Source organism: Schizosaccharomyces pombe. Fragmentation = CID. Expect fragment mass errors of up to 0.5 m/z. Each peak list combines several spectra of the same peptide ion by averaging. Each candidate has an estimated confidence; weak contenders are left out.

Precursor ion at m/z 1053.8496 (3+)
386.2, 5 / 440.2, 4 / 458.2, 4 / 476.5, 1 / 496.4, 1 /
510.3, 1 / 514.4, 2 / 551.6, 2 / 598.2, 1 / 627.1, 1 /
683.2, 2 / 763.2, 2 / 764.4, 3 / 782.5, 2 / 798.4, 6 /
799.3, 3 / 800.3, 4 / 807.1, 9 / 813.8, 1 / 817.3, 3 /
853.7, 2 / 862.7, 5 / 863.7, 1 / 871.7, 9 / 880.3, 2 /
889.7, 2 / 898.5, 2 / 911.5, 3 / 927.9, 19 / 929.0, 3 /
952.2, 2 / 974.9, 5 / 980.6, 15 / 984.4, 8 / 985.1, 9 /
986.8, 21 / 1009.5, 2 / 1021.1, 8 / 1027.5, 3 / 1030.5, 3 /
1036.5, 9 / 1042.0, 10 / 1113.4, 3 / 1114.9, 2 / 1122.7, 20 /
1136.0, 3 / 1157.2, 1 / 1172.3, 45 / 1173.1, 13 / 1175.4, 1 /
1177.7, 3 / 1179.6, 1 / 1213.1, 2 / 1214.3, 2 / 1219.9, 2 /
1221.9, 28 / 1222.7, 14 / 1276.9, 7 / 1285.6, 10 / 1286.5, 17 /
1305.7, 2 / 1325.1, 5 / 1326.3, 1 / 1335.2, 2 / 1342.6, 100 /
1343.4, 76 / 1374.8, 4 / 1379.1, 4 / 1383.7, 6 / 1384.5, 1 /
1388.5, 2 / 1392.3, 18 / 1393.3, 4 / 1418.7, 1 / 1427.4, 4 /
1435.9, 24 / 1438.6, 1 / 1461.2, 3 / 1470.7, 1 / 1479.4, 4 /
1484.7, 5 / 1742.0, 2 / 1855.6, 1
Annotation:
ion	m/z
y3 +PNR	386.2
y7	798.4
y8 +I	911.5
y12	1383.7
y14++ +ND	807.1
y15++ +E	871.7
y16++ +I	927.9
y17++ +I	984.4
y19++ +EF	1122.7
y20++ +V	1172.3
y21++ +V	1221.9
y22++ +Q	1285.6
y23++ +N	1342.6
y24++ +V	1392.3
y25++ +S	1435.9
y26++ +S	1479.4
y26+++	986.8
b8	817.3
y9-H2O	1030.5
y26-H2O+++	980.6
b5-H2O	458.2
b8-NH3	800.3
b10-H2O	1027.5
y12 M+1	1384.5
Leading candidate: DSSSVNQVVEFIIENDFTSHIGNIQPNR
Confidence: 0.99
Not ruled out: none found
Modified residues: none
Cleavages seen: 16 of 27
Taxon: Schizosaccharomyces pombe
Residues the ladder does not order: D1-S2, E10-F11, N15-D16, F17-H20, G22-Q25, P26-R28